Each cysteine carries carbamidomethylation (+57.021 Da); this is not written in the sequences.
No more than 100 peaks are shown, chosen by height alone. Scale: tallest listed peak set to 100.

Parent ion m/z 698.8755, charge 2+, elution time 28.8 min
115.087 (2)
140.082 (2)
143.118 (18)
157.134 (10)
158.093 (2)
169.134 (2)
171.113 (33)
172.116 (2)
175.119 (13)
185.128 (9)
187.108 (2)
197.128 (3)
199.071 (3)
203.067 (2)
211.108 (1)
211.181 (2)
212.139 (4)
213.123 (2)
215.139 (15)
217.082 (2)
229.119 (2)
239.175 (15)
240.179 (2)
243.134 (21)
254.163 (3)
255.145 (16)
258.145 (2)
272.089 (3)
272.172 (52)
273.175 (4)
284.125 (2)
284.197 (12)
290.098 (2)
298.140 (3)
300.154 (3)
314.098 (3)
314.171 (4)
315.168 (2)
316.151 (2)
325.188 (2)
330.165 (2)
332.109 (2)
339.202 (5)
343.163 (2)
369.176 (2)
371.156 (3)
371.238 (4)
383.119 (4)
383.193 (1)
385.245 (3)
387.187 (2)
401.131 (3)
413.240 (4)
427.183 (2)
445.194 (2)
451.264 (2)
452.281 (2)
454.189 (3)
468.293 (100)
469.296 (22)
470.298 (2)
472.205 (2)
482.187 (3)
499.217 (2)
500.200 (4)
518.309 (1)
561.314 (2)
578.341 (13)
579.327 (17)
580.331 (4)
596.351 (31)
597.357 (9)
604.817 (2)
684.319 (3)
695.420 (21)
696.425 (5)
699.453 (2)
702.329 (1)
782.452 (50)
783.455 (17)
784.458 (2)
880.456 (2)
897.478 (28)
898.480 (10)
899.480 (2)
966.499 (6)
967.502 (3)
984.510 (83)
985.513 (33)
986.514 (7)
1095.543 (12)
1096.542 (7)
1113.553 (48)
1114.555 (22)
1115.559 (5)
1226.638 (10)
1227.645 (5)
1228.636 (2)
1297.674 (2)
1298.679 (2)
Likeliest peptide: VAIESDSVQPVPR, probability 0.99
Elemental formula: C60H101N17O21; Calculated monoisotopic mass: 1395.7358 Da; Mass error: +0.5 ppm; Intensity explained: 89%; Cleavages seen: 12 of 12; Taxon: Homo sapiens
Peaks accounted for: 175.12 y_1, 272.17 y_2, 371.24 y_3, 468.29 y_4, 596.35 y_5, 695.42 y_6, 782.45 y_7, 897.48 y_8, 984.51 y_9, 1113.55 y_10, 1226.64 y_11, 1297.67 y_12, 171.11 b_2, 284.20 b_3, 413.24 b_4, 702.33 b_7, 158.09 y_1-NH3, 254.16 y_2-H2O, 255.15 y_2-NH3, 451.26 y_4-NH3, 579.33 y_5-NH3, 880.46 y_8-NH3, 966.50 y_9-H2O, 1095.54 y_10-H2O, 604.82 y_11-H2O++, 684.32 b_7-H2O, 143.12 a_2, 385.25 a_4, 157.13 AI-CO internal, 169.13 PV-CO internal, 185.13 AI internal, 187.11 SV internal, 197.13 PV internal, 199.07 ES-H2O internal, 203.07 SD internal, 215.14 IE-CO internal, 217.08 ES internal, 243.13 IE internal, 272.09 SDS-H2O internal, 290.10 SDS internal, 314.10 ESD-H2O internal, 314.17 AIE internal, 315.17 SVQ internal, 325.19 VQP internal, 330.17 IES internal, 332.11 ESD internal, 445.19 IESD internal, 172.12 b_2 13C, 273.18 y_2 13C, 469.30 y_4 13C, 470.30 y_4 13C2, 580.33 y_5-NH3 13C, 597.36 y_5 13C, 696.43 y_6 13C, 783.46 y_7 13C, 784.46 y_7 13C2, 898.48 y_8 13C, 899.48 y_8 13C2, 967.50 y_9-H2O 13C, 985.51 y_9 13C, 986.51 y_9 13C2, 1096.54 y_10-H2O 13C, 1114.56 y_10 13C, 1115.56 y_10 13C2, 1227.65 y_11 13C, 1298.68 y_12 13C

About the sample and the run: The sample material stems from Homo sapiens. Frag. method: HCD.